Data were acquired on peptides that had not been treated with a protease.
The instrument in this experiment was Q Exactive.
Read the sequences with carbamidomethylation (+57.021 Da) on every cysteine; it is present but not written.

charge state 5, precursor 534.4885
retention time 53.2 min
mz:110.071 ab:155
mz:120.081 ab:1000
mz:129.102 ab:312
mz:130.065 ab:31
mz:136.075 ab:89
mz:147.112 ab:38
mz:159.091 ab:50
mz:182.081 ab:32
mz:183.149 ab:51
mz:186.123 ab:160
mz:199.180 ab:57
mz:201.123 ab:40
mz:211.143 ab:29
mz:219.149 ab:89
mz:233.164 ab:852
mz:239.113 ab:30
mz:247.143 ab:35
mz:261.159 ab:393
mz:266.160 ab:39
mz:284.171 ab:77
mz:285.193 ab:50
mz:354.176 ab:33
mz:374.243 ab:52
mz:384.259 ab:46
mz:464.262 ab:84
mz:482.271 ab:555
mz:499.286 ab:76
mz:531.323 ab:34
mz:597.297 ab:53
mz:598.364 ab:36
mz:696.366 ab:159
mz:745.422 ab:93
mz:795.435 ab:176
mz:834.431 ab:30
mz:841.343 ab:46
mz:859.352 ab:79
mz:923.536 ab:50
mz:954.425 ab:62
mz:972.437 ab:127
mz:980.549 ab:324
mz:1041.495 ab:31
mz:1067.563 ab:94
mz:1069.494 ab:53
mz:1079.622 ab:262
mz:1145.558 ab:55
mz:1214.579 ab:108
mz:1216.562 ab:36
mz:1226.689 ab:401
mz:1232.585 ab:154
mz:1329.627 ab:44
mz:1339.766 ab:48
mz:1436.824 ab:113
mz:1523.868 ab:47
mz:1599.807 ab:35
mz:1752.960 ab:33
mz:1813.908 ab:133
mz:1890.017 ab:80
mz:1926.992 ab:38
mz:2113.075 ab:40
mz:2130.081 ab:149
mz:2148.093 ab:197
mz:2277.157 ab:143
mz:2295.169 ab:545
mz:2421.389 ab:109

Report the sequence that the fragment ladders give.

A neutral mass of 2667.406 Da follows from the precursor at m/z 534.4885 with charge 5+.

We read the y series from the C-terminus, starting from water plus a proton (19.018):
y1 147.112: +128.094 = K
y2 284.171: +137.059 = H
y4 482.271: +198.100 = a gap consistent with P + T
y5 597.297: +115.026 = D
y6 696.366: +99.069 = V
y7 795.435: +99.069 = V
y8 923.536: +128.101 = K
y9 980.549: +57.013 = G
y10 1079.622: +99.073 = V
y11 1226.689: +147.067 = F
y12 1339.766: +113.077 = L/I
y13 1436.824: +97.058 = P
y? 1752.960: +316.136 = a gap consistent with C(+57.02) + R
y? 1890.017: +137.057 = H
y? 2148.093: +258.076 = a gap consistent with E + E
y? 2295.169: +147.076 = F
Mass difference, last y ion to MH+: 373.24 = a stretch that the mass alone does not identify

Series: b; read from: N-terminus; start: a proton (1.007):
b2 261.159: +260.152 = a gap consistent with F + L/I
b3 374.243: +113.084 = L/I
b? 1145.558: +771.315 = a stretch that the mass alone does not identify
b? 1232.585: +87.027 = S

b 1145.558 plus y 1752.960 differs from the neutral mass plus two protons by 229.10 = a gap consistent with Q + T

These steps get as far as (260.152 Da)LF(258.076 Da)H(229.10 Da)SPLFVGKVVD(198.100 Da)HK, leaving the gaps open. Leu and Ile weigh the same, so both are written L.

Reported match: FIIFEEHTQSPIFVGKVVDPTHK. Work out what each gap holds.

Gap 260.152 -> FI (260.152)
Gap 258.076 -> EE (258.085)
Gap 229.10 -> TQ (229.106)
Gap 198.100 -> PT (198.100)
The peptide's calculated mass is 2667.406 Da.

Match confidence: near certain, 99%
Peak labels: [(147.112, "y1"), (284.171, "y2"), (482.271, "y4"), (597.297, "y5"), (696.366, "y6"), (795.435, "y7"), (923.536, "y8"), (980.549, "y9"), (1079.622, "y10"), (1226.689, "y11"), (1339.766, "y12"), (1436.824, "y13"), (1752.960, "y16"), (1890.017, "y17"), (2148.093, "y19"), (2295.169, "y20"), (261.159, "b2"), (374.243, "b3"), (1145.558, "b9"), (1232.585, "b10"), (129.102, "y1-H2O"), (266.160, "y2-H2O"), (464.262, "y4-H2O"), (2130.081, "y19-H2O"), (2277.157, "y20-H2O"), (1214.579, "b10-H2O"), (233.164, "a2"), (183.149, "internal PI-CO"), (186.123, "internal GK"), (211.143, "internal PI"), (219.149, "internal FV-CO"), (239.113, "internal HT"), (247.143, "internal FV"), (285.193, "internal VGK"), (384.259, "internal VGKV"), (110.071, "Imm-H"), (120.081, "Imm-F")]